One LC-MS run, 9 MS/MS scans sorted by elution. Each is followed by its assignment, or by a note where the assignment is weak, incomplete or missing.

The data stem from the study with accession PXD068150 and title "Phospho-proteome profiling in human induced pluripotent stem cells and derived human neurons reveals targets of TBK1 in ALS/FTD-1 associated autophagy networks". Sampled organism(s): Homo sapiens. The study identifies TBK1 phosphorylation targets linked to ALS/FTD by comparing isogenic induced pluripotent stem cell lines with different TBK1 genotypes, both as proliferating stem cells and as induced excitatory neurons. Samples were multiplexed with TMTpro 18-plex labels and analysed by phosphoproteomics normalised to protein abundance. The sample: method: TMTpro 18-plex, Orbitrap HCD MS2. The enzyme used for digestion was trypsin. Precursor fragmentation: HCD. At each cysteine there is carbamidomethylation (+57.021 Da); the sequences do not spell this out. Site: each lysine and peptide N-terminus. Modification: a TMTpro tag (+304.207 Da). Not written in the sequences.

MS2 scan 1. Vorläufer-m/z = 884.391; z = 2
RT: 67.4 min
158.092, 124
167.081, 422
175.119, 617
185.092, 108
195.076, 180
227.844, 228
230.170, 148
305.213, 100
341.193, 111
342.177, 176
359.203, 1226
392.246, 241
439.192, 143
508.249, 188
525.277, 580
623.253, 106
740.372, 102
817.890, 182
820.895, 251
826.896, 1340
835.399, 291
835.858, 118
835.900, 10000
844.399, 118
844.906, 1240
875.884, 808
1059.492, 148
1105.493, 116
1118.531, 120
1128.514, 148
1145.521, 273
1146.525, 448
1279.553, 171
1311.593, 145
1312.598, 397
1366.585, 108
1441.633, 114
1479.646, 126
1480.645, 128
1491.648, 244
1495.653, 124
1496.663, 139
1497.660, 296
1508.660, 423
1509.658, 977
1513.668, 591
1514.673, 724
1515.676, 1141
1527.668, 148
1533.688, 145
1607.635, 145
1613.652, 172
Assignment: SSSSSSSSGSPS[Phospho]PSR, 0.90
Intensity explained: 15%; Residues the ladder does not order: S6-S10, P11-S12, P13-S14
Interpreted peaks:
y1 175.119
y3 359.203
y5 623.253
b1 392.246
b5 740.372
b10 1145.521
y1-NH3 158.092
y3-H2O 341.193
y3-NH3 342.177
y5-H3PO4 525.277
b12-H3PO4 1311.593
parent-H3PO4++ 835.399
tag ion 305.213

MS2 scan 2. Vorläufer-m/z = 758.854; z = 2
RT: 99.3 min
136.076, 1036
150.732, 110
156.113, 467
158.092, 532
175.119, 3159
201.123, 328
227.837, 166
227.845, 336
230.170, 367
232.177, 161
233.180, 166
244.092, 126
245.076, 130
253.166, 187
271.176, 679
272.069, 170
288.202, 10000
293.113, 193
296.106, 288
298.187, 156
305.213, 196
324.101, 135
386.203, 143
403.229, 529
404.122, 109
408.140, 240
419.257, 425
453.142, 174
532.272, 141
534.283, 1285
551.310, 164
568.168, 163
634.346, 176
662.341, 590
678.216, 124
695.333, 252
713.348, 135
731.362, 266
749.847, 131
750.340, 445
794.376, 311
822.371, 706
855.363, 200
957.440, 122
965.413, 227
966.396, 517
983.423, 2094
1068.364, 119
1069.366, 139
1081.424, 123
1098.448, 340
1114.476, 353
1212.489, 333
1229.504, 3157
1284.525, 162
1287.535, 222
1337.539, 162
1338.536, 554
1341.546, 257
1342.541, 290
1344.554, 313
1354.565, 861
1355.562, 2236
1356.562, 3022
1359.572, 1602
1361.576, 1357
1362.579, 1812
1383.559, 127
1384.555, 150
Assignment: NDQCYEDIR, 0.99
Intensity explained: 63%; Residues the ladder does not order: none
Interpreted peaks:
y1 175.119
y2 288.202
y3 403.229
y4 532.272
y5 695.333
y6 855.363
y7 983.423
y8 1098.448
b1 419.257
b2 534.283
b3 662.341
b4 822.371
b6 1114.476
b7 1229.504
y1-NH3 158.092
y2-NH3 271.176
y3-NH3 386.203
y7-H2O 965.413
y7-NH3 966.396
y8-NH3 1081.424
a3 634.346
a4 794.376
parent-H2O++ 749.847
parent-NH3++ 750.340
int(DQ) 244.092
int(ED) 245.076
int(YE) 293.113
int(CY-CO) 296.106
int(CY) 324.101
int(DQC) 404.122
int(YED) 408.140
int(CYE) 453.142
int(CYED) 568.168
imm. Y 136.076
tag ion 305.213

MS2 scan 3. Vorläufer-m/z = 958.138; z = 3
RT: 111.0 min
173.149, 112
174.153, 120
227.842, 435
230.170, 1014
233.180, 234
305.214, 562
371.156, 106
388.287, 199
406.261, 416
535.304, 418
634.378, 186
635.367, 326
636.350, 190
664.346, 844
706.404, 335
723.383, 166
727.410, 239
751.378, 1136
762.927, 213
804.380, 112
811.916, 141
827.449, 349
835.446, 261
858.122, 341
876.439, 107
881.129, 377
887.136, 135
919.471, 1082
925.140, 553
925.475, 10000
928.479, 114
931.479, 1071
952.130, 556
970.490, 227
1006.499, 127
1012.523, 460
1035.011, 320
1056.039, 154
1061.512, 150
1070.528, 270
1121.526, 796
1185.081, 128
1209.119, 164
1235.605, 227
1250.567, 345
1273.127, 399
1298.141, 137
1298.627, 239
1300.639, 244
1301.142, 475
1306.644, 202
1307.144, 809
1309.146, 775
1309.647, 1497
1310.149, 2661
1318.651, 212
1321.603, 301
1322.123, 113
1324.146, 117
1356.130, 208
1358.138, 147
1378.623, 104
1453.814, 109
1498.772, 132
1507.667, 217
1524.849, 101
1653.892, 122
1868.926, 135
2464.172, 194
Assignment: TEESPASDEAGEKEAKS[Phospho]D, 0.99
Intensity explained: 61%; Residues the ladder does not order: P5-A6, K16-D18
Interpreted peaks:
y4 804.380
y9++ 811.916
y10++ 876.439
y14++ 1061.512
b1 406.261
b2 535.304
b3 664.346
b4 751.378
b6 919.471
b7 1006.499
b8 1121.526
b9 1250.567
b10 1321.603
b11 1378.623
b12 1507.667
b13++ 970.490
b14++ 1035.011
b15++ 1070.528
y3-H3PO4 635.367
y4-H3PO4 706.404
y5-H3PO4 835.446
y6-H3PO4++ 634.378
y8-H3PO4 1453.814
y8-H3PO4++ 727.410
y9-H3PO4 1524.849
y9-H3PO4++ 762.927
y10-H3PO4 1653.892
y10-H3PO4++ 827.449
y12-H3PO4++ 928.479
y14-H3PO4++ 1012.523
y15-H3PO4++ 1056.039
y17-H3PO4++ 1185.081
a3 636.350
a4 723.383
parent-H3PO4+++ 925.475
parent-H2O+++ 952.130
int(PASD) 371.156
tag ion 305.214

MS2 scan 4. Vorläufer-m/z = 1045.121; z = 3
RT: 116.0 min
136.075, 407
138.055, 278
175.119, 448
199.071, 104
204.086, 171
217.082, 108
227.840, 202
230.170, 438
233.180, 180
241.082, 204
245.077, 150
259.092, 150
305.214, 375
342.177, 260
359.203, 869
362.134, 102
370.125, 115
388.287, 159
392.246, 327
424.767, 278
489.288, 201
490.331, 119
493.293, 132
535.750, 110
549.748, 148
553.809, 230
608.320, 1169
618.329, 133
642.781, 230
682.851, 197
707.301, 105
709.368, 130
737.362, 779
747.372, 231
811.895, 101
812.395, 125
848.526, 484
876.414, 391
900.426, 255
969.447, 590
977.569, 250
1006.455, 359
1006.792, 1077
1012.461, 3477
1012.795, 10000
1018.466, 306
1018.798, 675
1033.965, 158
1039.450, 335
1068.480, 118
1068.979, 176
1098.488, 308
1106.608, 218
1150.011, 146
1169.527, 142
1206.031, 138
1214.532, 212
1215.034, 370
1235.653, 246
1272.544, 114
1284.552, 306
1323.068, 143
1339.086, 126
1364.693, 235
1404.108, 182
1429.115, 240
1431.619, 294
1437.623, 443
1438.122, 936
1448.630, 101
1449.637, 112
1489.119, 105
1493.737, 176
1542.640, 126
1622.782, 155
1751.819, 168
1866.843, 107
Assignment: STDEYS[Phospho]EADEEEEEEEGKPSR, 0.99
Intensity explained: 78%; Residues the ladder does not order: G17-K18, P19-S20
Interpreted peaks:
y1 175.119
y3 359.203
y5 848.526
y5++ 424.767
y6 977.569
y6++ 489.288
y7 1106.608
y7++ 553.809
y8 1235.653
y8++ 618.329
y9 1364.693
y9++ 682.851
y10 1493.737
y10++ 747.372
y11 1622.782
y11++ 811.895
y12 1751.819
y12++ 876.414
y13 1866.843
y14++ 969.447
y15++ 1033.965
b1 392.246
b2 493.293
b3 608.320
b4 737.362
b5 900.426
y3-NH3 342.177
y16-H3PO4++ 1068.480
y17-H3PO4++ 1150.011
y18-H3PO4++ 1214.532
b7-H3PO4 1098.488
b8-H3PO4 1169.527
b9-H3PO4 1284.552
b11-H3PO4 1542.640
b18-H3PO4++ 1339.086
a4 709.368
parent-H3PO4+++ 1012.461
parent-NH3+++ 1039.450
int(TD-H2O) 199.071
int(TD) 217.082
int(EE-H2O) 241.082
int(DE) 245.077
int(EE) 259.092
int(GK) 490.331
imm. Y 136.075
tag ion 305.214
y11++ isotope 812.395
parent-H3PO4+++ isotope 1012.795
y16-H3PO4++ isotope 1068.979
y18-H3PO4++ isotope 1215.034

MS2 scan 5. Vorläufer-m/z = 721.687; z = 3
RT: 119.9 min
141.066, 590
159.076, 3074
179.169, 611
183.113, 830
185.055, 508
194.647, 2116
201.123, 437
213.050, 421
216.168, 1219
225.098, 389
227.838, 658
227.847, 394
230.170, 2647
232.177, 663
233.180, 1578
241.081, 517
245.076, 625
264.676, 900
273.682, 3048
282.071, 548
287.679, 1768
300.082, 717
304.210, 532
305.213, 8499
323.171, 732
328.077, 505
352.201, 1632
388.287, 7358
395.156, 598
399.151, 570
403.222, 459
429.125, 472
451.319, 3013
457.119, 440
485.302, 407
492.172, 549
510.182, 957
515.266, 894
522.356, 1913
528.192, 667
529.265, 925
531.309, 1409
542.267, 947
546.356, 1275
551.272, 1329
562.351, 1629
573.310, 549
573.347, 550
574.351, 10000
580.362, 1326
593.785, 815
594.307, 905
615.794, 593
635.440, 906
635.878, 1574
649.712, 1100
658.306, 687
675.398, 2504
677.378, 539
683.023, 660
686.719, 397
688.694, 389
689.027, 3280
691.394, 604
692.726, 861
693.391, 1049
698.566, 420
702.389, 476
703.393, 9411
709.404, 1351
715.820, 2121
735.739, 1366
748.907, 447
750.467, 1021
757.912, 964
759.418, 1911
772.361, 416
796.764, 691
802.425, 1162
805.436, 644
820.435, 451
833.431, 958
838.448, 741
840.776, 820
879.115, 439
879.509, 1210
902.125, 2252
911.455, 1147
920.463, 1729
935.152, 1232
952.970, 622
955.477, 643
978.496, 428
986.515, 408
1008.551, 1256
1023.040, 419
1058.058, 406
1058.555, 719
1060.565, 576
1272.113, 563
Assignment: SSDGS[Phospho]LSHEEDLAK, 0.75; alternatively SSDGSLS[Phospho]HEEDLAK, 0.10; alternatively SS[Phospho]DGSLSHEEDLAK, 0.05
The doubt is over which residue is modified.
Interpreted peaks for the first candidate:
y1 451.319
y2 522.356
y3 635.440
y4 750.467
y5 879.509
y6 1008.551
y7++ 573.310
b3 594.307
b6-H3PO4 833.431
b7-H3PO4 920.463
b8-H3PO4++ 529.265
b9-H3PO4++ 593.785
b10-H3PO4++ 658.306
b11-H3PO4++ 715.820
b12-H3PO4++ 772.361
parent-H3PO4+++ 689.027
tag ion 305.213

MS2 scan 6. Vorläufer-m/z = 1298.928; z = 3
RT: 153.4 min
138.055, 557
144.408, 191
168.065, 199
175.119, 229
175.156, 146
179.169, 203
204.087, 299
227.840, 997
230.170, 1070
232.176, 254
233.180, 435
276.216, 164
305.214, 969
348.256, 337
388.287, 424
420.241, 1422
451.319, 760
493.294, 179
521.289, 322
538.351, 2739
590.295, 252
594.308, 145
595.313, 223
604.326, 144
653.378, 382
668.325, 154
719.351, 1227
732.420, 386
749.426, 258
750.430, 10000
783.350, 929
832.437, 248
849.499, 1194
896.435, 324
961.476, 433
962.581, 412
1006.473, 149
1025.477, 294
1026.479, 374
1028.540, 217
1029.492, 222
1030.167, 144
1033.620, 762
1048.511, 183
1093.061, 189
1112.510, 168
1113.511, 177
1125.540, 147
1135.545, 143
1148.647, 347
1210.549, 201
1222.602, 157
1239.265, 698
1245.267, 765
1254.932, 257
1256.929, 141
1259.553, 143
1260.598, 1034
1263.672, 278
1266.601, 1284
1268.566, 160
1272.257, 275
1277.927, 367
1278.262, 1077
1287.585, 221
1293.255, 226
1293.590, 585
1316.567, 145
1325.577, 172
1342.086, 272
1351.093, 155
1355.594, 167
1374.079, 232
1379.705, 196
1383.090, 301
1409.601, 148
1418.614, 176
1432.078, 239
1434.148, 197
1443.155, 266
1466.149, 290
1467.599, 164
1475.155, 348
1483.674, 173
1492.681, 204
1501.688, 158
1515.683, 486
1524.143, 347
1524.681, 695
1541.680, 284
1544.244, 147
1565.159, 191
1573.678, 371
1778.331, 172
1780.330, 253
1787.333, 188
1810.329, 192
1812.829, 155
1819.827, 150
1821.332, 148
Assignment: DTM[Oxidation]DLESS[Phospho]SSEEEKEDDDDALVPDSK, 0.45; alternatively DTM[Oxidation]DLESSS[Phospho]SEEEKEDDDDALVPDSK, 0.30; alternatively DTM[Oxidation]DLESSSS[Phospho]EEEKEDDDDALVPDSK, 0.15
The doubt is over which residue is modified.
Interpreted peaks for the first candidate:
y1 451.319
y2 538.351
y3 653.378
y4 750.430
y5 849.499
y6 962.581
y7 1033.620
y8 1148.647
y9 1263.672
b1 420.241
b2 521.289
b3 668.325
b4 783.350
b5 896.435
b6 1025.477
b7 1112.510
y4-H2O 732.420
b3-CH4SO 604.326
b4-CH4SO 719.351
b5-CH4SO 832.437
b6-CH4SO 961.476
b7-CH4SO 1048.511
b9-H3PO4 1268.566
b10-H3PO4 1355.594
a2 493.294
parent-NH3+++ 1293.255
tag ion 305.214
b6 isotope 1026.479
b7 isotope 1113.511
parent-NH3+++ isotope 1293.590

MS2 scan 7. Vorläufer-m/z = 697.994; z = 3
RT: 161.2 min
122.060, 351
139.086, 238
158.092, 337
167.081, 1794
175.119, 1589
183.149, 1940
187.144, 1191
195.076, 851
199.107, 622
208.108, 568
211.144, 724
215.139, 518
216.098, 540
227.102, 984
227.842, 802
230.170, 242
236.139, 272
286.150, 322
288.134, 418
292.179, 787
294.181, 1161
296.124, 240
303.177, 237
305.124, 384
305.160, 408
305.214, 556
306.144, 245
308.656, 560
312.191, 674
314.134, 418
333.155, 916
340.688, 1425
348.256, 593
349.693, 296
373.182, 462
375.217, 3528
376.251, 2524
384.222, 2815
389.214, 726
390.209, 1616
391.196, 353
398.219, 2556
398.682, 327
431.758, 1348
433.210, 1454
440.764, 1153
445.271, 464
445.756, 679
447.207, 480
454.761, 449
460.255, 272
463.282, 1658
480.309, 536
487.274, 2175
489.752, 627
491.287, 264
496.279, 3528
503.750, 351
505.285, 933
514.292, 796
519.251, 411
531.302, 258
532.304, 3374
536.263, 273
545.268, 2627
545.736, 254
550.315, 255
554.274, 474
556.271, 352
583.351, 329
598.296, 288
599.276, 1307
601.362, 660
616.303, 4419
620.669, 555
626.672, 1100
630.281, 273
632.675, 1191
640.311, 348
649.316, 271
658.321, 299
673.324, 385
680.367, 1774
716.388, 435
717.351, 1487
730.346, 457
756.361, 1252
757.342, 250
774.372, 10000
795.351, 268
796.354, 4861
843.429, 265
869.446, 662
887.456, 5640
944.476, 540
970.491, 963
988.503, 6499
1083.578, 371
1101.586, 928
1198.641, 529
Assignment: ASS[Phospho]PS[Phospho]PLTIGTPESQR, 0.98
Intensity explained: 57%; Residues the ladder does not order: P4-S5
Interpreted peaks:
y1 175.119
y2 303.177
y3 390.209
y4 519.251
y5 616.303
y5++ 308.656
y6 717.351
y7 774.372
y8 887.456
y9 988.503
y10 1101.586
y11 1198.641
b1 376.251
b2 463.282
b3 630.281
y1-NH3 158.092
y2-NH3 286.150
y3-NH3 373.182
y5-H2O 598.296
y5-NH3 599.276
y7-H2O 756.361
y7-NH3 757.342
y8-H2O 869.446
y9-H2O 970.491
y10-H2O 1083.578
b2-H2O 445.271
b3-H3PO4 532.304
b5-H3PO4 796.354
a1 348.256
int(PL-CO) 183.149
int(LT-CO) 187.144
int(TP) 199.107
int(PL) 211.144
int(LT) 215.139
int(SQ) 216.098
int(PE) 227.102
int(PLT-H2O) 294.181
int(PES-H2O) 296.124
int(PLT) 312.191
int(PES) 314.134
tag ion 305.214

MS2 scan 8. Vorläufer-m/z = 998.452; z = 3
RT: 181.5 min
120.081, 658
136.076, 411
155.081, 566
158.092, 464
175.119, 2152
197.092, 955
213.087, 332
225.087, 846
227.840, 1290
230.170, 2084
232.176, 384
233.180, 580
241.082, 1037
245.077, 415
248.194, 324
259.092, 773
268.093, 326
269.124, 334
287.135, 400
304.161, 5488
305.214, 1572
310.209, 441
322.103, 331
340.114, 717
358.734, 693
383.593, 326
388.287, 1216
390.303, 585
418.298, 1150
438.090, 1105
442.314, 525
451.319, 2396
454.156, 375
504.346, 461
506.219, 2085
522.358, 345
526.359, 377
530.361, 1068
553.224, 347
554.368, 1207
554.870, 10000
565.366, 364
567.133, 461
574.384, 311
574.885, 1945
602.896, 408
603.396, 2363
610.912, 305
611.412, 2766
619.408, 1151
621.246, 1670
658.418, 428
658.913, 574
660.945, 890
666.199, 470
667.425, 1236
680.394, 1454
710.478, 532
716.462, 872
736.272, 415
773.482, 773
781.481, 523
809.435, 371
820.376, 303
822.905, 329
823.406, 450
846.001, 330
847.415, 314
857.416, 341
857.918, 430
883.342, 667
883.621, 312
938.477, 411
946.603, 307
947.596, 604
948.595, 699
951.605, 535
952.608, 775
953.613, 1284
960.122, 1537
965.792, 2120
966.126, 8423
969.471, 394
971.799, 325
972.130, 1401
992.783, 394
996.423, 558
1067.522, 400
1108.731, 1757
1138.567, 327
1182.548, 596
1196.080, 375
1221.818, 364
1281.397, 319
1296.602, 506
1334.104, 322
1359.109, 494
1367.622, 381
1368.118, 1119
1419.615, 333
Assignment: LFDEEEDS[Phospho]SEKLFDDSDER, 0.85; alternatively LFDEEEDSS[Phospho]EKLFDDSDER, 0.15
The doubt is over which residue is modified.
Intensity explained: 27%; Residues the ladder does not order: S9-K11, S16-D17
Interpreted peaks for the first candidate:
y1 175.119
y2 304.161
y4 506.219
y5 621.246
y6 736.272
y7 883.342
y8 996.423
y11++ 822.905
b1 418.298
b2 565.366
b3 680.394
b4 809.435
b5 938.477
b6 1067.522
b7 1182.548
y1-NH3 158.092
y2-NH3 287.135
y12-H3PO4++ 857.416
b17-H3PO4++ 1296.602
a1 390.303
parent-H3PO4+++ 965.792
parent-NH3+++ 992.783
imm. F 120.081
tag ion 305.214
y11++ isotope 823.406
y12-H3PO4++ isotope 857.918

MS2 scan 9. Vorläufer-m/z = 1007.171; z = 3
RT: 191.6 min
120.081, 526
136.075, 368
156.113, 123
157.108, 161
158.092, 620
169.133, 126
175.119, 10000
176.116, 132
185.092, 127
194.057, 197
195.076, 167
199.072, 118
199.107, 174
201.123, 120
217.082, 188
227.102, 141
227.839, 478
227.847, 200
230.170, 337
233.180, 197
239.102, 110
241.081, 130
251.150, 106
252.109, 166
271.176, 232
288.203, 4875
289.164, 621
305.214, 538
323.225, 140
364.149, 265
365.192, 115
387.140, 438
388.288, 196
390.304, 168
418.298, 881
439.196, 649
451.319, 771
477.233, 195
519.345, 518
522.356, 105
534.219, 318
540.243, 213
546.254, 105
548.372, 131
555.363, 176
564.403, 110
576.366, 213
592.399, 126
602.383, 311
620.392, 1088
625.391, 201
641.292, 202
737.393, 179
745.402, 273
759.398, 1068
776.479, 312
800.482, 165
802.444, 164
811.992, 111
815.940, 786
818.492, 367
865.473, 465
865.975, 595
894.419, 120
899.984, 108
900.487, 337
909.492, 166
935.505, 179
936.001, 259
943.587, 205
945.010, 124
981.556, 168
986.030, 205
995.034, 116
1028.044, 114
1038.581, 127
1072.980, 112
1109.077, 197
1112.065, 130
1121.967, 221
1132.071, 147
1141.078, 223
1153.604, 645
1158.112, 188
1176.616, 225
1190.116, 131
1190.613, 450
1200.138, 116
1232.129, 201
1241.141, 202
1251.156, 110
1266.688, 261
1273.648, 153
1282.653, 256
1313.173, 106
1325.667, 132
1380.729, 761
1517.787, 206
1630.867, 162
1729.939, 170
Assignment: LTTPTYGDLNHLVS[Phospho]ATMSGVTTSLR, 0.80; alternatively LTTPTYGDLNHLVSATMS[Phospho]GVTTSLR, 0.10
The doubt is over which residue is modified.
Interpreted peaks for the first candidate:
y1 175.119
y2 288.203
b1 418.298
b2 519.345
b3 620.392
b5 818.492
b6 981.556
b7 1038.581
b8 1153.604
b9 1266.688
b10 1380.729
b11 1517.787
b11++ 759.398
b12 1630.867
b12++ 815.940
b13 1729.939
b13++ 865.473
y1-H2O 157.108
y1-NH3 158.092
y2-NH3 271.176
y8-H2O 802.444
b3-H2O 602.383
b5-H2O 800.482
b14-H3PO4++ 899.984
b15-H3PO4++ 935.505
b16-H3PO4++ 986.030
a1 390.304
a3 592.399
int(TP) 199.107
int(VT) 201.123
int(HL) 251.150
int(NH) 252.109
int(LNH) 365.192
int(PTYGD) 534.219
imm. Y 136.075
tag ion 305.214
b13++ isotope 865.975
b15-H3PO4++ isotope 936.001